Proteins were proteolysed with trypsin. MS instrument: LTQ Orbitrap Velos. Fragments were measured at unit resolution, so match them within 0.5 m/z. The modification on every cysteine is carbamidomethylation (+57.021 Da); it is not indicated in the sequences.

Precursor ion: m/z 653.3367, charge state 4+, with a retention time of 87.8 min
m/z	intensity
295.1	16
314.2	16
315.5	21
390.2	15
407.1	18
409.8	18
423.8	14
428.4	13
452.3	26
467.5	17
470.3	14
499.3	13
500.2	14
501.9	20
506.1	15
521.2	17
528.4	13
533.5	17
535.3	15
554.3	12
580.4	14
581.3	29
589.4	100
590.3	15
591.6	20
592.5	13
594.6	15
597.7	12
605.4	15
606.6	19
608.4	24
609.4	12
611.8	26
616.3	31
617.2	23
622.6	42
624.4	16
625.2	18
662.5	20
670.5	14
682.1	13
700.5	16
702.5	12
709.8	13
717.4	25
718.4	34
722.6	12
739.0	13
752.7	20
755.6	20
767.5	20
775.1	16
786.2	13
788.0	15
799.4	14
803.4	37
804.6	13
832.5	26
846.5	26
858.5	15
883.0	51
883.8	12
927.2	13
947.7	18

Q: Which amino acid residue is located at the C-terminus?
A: K = lysine.

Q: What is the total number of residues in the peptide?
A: The peptide has 24 residues.

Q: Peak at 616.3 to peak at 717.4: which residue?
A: The separation is 101.1, consistent with threonine (T) at residue mass 101.0.

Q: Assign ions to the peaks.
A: 452.3 -> y4; 589.4 -> y16+++; 616.3 -> b6; 717.4 -> b7; 718.4 -> y13++; 767.5 -> y7; 775.1 -> y14++; 832.5 -> y15++; 846.5 -> b8; 858.5 -> b16++; 883.0 -> y16++; 947.7 -> y17++ or b9

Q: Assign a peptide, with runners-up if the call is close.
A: GKFPDATETDLQELVAKLSDFASK
Estimated probability: 99%

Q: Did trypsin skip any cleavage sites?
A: 2 missed: after K2 and K17.

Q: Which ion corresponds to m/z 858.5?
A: At m/z 858.5: b16++, corresponding to the first 16 residues (GKFPDATETDLQELVA), charge 2+.

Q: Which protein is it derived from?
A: GC vitamin D binding protein (GC, A0AC11ANI3), residues 428 to 451 (not unique: other genes encoding it, 1).